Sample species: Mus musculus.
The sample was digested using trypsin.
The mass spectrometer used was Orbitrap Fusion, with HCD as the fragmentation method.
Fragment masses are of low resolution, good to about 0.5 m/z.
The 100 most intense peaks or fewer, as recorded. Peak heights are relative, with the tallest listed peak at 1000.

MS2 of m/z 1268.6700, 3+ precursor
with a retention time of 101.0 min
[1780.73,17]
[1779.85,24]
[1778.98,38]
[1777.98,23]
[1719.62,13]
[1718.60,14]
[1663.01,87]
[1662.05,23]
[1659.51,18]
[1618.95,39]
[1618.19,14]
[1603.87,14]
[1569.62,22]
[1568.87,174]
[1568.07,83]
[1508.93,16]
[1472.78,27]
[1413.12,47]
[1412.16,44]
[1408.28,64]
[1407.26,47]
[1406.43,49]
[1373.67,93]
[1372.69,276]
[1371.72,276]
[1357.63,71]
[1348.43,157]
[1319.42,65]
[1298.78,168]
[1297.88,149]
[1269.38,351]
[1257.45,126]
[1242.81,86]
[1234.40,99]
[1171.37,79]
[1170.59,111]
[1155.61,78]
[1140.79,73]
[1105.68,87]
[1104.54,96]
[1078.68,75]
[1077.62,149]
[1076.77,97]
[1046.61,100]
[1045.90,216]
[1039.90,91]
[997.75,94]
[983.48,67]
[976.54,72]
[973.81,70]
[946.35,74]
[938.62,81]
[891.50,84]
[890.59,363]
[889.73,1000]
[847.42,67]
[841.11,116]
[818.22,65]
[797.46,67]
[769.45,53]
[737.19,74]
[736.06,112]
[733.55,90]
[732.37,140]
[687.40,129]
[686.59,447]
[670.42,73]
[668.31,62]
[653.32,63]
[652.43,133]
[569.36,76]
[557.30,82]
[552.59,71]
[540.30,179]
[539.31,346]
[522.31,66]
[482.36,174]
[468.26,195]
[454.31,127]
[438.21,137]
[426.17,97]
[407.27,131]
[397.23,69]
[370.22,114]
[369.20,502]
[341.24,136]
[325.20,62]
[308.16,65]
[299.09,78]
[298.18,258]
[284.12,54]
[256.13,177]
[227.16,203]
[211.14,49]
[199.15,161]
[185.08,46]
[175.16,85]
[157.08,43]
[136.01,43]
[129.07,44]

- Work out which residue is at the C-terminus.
  R = arginine.

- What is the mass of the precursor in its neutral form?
  From (m/z − 1.00728) × 3 we get 3802.988 Da.

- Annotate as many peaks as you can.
  175.16 [y_1 +R], 732.37 [y_7], 847.42 [y_8 +D], 976.54 [y_9 +E], 1104.54 [y_10 +K], 1371.72 [y_13 +PAV], 686.59 [y_13++], 736.06 [y_14++ +V], 841.11 [y_16++ +PL], 1777.98 [y_17 +P], 889.73 [y_17++], 997.75 [y_19++ +CL], 1076.77 [y_21++ +AS], 1234.40 [y_24++ +ESV], 1568.07 [y_30++], 1045.90 [y_30+++], 1662.05 [y_32++ +ST], 227.16 [b_2 +LI], 298.18 [b_3 +A], 369.20 [b_4 +A], 482.36 [b_5 +L], 569.36 [b_6 +S], 670.42 [b_7 +T], 157.08 [y_1-H2O], 652.43 [b_7-H2O], 199.15 [a_2], 341.24 [a_4], 454.31 [a_5], 370.22 [b_4 isotope], 653.32 [b_7-H2O isotope], 1372.69 [y_13 isotope]

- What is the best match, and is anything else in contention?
  LIAALSTPSQQVQESVASCLPPLVPAVKEDAGGMIQR [secure, 99%]

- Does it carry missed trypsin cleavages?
  1, located after K28.

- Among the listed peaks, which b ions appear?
  b2, b3, b4, b5, b6 and b7.